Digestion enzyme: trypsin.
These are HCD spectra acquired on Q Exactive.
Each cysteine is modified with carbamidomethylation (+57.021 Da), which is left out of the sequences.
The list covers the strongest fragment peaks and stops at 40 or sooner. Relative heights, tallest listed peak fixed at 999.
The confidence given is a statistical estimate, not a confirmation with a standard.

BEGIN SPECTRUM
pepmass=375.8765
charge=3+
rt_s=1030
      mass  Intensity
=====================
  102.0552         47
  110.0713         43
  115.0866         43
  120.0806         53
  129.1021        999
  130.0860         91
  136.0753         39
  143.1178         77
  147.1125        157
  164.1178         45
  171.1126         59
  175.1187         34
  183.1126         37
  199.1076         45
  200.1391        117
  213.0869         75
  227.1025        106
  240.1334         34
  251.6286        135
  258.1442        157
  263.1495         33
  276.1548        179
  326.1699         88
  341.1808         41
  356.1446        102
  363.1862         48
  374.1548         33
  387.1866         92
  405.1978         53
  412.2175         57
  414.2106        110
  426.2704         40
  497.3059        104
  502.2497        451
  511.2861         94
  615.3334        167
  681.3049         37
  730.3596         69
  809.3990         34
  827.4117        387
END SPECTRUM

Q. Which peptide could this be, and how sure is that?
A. {"VAKPDLPEEK": "very strong"}

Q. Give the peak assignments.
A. 102.0552 Imm-E, 129.1021 y1-H2O, 130.0860 y1-NH3, 143.1178 a2, 147.1125 y1, 171.1126 b2, 199.1076 internal PE-CO, 200.1391 internal AK, 213.0869 internal PD, 227.1025 internal PE, 251.6286 y4++, 258.1442 y2-H2O, 276.1548 y2, 326.1699 internal PDL, 341.1808 internal KPD, 356.1446 internal PEE, 387.1866 y3-H2O, 405.1978 y3, 412.2175 internal AKPD, 414.2106 y7++, 502.2497 y4, 511.2861 b5, 615.3334 y5, 681.3049 internal PDLPEE, 730.3596 y6, 809.3990 y7-H2O, 827.4117 y7

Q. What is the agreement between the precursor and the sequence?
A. Since the calculated m/z is 375.8765, the error works out to -0.1 ppm.